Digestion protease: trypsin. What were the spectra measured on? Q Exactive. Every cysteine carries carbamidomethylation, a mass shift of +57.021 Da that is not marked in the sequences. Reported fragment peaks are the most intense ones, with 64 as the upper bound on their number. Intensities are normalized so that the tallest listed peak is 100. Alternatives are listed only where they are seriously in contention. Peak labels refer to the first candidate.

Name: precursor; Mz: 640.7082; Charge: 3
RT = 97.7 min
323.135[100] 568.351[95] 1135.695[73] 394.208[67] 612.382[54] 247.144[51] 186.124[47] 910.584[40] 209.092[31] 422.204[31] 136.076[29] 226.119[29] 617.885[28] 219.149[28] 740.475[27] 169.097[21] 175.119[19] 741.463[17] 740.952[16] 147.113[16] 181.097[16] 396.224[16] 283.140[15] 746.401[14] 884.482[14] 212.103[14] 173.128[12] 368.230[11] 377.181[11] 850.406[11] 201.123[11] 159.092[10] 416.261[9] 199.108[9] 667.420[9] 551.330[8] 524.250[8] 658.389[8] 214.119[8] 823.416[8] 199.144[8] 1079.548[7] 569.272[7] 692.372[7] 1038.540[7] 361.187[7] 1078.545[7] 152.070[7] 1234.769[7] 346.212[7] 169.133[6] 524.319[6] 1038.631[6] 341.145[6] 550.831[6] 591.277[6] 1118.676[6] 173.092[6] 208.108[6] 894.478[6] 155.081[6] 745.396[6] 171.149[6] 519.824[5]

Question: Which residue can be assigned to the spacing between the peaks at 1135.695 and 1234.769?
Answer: A gap of 99.074 fits valine (V), residue mass 99.068.

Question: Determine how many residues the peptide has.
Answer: 17 residues.

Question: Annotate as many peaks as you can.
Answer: {"175.119": "y1 +R", "416.261": "y3 +LQ", "612.382": "y5 +PV", "740.475": "y6 +K", "910.584": "y8 +GI", "519.824": "y9++ +Q", "1135.695": "y10 +P", "568.351": "y10++", "1234.769": "y11 +V", "617.885": "y11++", "667.420": "y12++ +V", "740.952": "y13++ +F", "341.145": "b3 +EPN", "1118.676": "y10-NH3", "209.092": "b2-H2O", "323.135": "b3-H2O", "422.204": "b4-H2O", "569.272": "b5-H2O", "199.108": "a2", "171.149": "int. VV-CO", "186.124": "int. NV-CO", "199.144": "int. VV", "212.103": "int. PN", "214.119": "int. NV", "219.149": "int. VF-CO", "226.119": "int. PQ", "247.144": "int. VF", "283.140": "int. PQG", "346.212": "int. VFV", "361.187": "int. NVF", "396.224": "int. PQGI", "524.319": "int. PQGIK"}

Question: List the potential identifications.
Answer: EPNVFVVPQGIKPVLQR (secure, 99%)

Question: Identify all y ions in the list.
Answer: y1, y3, y5, y6, y8, y9, y10, y11, y12 and y13.